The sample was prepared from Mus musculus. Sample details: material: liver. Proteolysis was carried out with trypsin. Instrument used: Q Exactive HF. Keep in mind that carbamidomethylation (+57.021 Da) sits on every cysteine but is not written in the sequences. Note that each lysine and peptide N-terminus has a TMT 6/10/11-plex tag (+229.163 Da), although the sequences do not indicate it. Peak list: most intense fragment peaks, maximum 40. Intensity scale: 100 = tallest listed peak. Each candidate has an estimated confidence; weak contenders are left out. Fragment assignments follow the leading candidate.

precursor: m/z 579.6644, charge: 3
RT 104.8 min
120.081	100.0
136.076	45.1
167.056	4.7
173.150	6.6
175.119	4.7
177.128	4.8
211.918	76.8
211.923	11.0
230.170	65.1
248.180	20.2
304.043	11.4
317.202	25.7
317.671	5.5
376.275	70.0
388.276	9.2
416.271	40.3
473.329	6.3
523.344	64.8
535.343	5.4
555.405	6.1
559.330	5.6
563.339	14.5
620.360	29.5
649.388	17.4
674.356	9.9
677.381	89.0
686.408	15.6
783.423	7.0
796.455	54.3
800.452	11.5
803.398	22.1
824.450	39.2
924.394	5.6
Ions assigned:
| m/z | ion |
|---|---|
| 376.275 | y1 +K |
| 523.344 | y2 +F |
| 686.408 | y3 +Y |
| 800.452 | y4 +N |
| 317.202 | b1 +S |
| 416.271 | b2 +V |
| 563.339 | b3 +F |
| 620.360 | b4 +G |
| 677.381 | b5 +G |
| 824.450 | b6 +F |
| 783.423 | y4-NH3 |
| 388.276 | a2 |
| 535.343 | a3 |
| 649.388 | a5 |
| 796.455 | a6 |
| 120.081 | F immonium |
| 136.076 | Y immonium |
| 230.170 | intact tag |
First choice: SVFGGFINYFK (prob. 99%)
Intensity explained: 78%; Taxon: Mus musculus; Stretches of unproven order: none